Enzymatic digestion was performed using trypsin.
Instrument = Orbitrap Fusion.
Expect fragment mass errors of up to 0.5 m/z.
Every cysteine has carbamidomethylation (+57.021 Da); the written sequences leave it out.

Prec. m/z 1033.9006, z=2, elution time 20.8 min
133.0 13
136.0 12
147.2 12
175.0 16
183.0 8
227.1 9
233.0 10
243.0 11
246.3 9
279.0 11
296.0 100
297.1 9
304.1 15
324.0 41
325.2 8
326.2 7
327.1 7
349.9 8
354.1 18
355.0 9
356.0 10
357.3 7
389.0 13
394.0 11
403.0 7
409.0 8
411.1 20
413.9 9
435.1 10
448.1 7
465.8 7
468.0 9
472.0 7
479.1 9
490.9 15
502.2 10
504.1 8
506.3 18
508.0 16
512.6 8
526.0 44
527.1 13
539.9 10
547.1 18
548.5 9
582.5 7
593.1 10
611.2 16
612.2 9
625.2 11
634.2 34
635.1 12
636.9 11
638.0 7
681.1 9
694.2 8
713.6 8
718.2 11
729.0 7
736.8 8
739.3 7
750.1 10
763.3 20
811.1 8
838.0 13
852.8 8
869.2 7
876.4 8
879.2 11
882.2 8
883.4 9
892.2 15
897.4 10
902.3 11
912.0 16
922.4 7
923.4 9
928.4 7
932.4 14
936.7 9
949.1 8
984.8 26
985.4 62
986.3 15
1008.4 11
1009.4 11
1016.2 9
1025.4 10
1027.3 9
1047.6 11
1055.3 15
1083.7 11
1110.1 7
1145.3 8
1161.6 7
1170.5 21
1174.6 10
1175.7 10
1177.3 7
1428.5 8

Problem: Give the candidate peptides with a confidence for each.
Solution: {"CYSDIEEDYEESGEDVK": "secure, 99%"}

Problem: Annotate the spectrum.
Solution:
a1	133.0
immonium Y	136.0
a2	296.0
b2	324.0
b3	411.1
b4-H2O	508.0
b4	526.0
b4 iso1	527.1
y5	547.1
a5	611.2
y6	634.2
y6 iso1	635.1
b6-H2O	750.1
y7	763.3
a7	869.2
b7-H2O	879.2
y8	892.2
y9	1055.3
y10	1170.5
y12	1428.5

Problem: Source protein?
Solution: Uncharacterized protein, isoform B (Ankrd11, Q8IQI3, Drosophila melanogaster), residues 124 to 140 (not unique: other genes encoding it, 1).